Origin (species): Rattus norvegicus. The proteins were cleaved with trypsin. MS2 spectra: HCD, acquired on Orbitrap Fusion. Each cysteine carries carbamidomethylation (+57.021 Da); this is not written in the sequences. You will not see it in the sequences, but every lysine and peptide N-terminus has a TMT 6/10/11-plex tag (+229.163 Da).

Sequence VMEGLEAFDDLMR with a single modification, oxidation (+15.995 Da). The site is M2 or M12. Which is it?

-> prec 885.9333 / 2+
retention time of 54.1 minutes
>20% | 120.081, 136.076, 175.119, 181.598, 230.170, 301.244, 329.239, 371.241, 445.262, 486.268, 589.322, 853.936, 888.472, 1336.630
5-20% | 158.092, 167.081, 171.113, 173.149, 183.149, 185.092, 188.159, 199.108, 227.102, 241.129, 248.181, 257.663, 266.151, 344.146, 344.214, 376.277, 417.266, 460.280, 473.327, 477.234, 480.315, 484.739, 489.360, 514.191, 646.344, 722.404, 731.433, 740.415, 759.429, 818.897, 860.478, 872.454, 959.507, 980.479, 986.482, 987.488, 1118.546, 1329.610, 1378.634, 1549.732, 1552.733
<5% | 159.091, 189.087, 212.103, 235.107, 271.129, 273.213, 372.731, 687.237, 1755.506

The peptide is VMEGLEAFDDLM[Oxidation]R, with the modification on M12. ion(s): b3 at 589.322, b6 at 888.472 and b10 at 1336.630 | fits: M12 | does not fit: M2.

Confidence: 99%
Labelled peaks:
imm. F 120.081
y1-NH3 158.092
y1 175.119
whole tag 230.170
a1 301.244
b1 329.239
internal-DDL 344.146
y3-CH4SO 371.241
b2 460.280
y4-CH4SO 486.268
b3 589.322
b4 646.344
a5 731.433
b5 759.429
p-CH4SO^2 853.936
a6 860.478
b6 888.472
b7 959.507
y10-CH4SO 1118.546
b10 1336.630
y12-CH4SO 1378.634